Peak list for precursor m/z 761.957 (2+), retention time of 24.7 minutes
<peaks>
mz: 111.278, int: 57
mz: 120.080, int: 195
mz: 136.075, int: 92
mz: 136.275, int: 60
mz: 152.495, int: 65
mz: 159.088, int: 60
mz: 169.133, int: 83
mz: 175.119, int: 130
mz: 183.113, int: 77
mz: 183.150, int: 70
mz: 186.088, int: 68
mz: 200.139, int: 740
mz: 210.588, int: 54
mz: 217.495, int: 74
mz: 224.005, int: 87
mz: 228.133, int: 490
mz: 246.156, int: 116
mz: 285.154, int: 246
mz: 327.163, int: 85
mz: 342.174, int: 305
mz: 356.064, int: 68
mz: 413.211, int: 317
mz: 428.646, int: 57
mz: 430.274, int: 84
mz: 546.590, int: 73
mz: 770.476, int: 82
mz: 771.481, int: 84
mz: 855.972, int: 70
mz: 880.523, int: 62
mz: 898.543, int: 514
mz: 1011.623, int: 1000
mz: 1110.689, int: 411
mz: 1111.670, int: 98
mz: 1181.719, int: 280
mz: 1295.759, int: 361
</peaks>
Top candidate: NINAVIQNLLAIAR 99%
PTMs: none | Matched intensity: 77% | Cleavages seen: 9 of 13 | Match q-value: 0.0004 | Organism: Dictyostelium discoideum | Residues whose order the peaks leave open: N1-I2, N8-L10, A11-I12
Peak labels:
| m/z | ion |
|---|---|
| 175.12 | y1 |
| 186.09 | internal NA |
| 200.14 | a2 |
| 228.13 | b2 |
| 246.16 | y2 |
| 285.15 | internal NAV |
| 342.17 | b3 |
| 413.21 | b4 |
| 430.27 | y4 |
| 770.48 | y7 |
| 898.54 | y8 |
| 1011.62 | y9 |
| 1110.69 | y10 |
| 1181.72 | y11 |
| 1295.76 | y12 |

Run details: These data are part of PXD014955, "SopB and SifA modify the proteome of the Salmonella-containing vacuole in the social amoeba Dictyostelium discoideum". The study's record names Dictyostelium discoideum and Salmonella enterica subsp. enterica serovar Typhimurium str. 14028S. The sample: fraction: gel slice 3. The protease used was trypsin. Acquisition: HCD on Q Exactive.